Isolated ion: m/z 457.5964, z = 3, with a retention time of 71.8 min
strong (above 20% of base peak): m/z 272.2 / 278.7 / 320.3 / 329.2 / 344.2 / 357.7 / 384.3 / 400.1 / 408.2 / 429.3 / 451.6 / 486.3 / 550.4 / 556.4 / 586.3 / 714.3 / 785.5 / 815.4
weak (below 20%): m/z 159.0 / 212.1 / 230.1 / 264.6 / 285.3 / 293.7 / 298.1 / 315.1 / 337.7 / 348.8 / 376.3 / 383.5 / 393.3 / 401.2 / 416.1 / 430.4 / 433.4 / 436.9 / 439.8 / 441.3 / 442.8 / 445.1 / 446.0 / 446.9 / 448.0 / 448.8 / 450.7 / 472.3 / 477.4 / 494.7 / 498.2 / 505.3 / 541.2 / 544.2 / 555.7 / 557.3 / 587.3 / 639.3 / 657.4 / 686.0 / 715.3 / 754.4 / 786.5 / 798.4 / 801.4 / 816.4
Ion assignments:
272.2,y_2 +PR
400.1,y_3 +Q
586.3,y_4 +W
293.7,y_4++
714.3,y_5 +Q
357.7,y_5++
815.4,y_6 +T
408.2,y_6++
344.2,b_1 +(tmt)-N
556.4,b_3 +IV
657.4,b_4 +T
329.2,b_4++
785.5,b_5 +Q
393.3,b_5++
486.3,b_6++ +W
550.4,b_7++ +Q
798.4,y_6-NH3
448.8,y_7-H2O++
320.3,b_4-H2O++
384.3,b_5-H2O++
429.3,a_2
451.6,precursor-H2O+++
159.0,imm. W
401.2,y_3 13C
557.3,b_3 13C
587.3,y_4 13C
715.3,y_5 13C
786.5,b_5 13C
816.4,y_6 13C
Peptide matches:
  (tmt)-NIVTQWQPR [99%]
Elemental formula: C59[13C]4H100N17[15N]O16
Monoisotopic mass: 1369.7669 Da
From protein: Tuftelin-interacting protein 11 (TFIP11, Q9UBB9)
Taxon: Homo sapiens
Neutral mass: 1369.767 Da

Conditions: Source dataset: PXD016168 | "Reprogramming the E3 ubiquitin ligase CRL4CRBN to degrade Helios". The sample was obtained from Homo sapiens. Sample conditions: run type: fraction series; strain: Jurkat; material: cells; health: T-cell acute lymphoblastic leukemia cell line; time: 4 hours; tmt channels: vehicle (DMSO) x3, ALV1 1 µM, ALV2 1 µM; fraction: 1. The proteins were cleaved with trypsin. MS2 spectra: CID, acquired on Orbitrap Fusion Lumos. Fragment masses are of low resolution, good to about 0.5 m/z.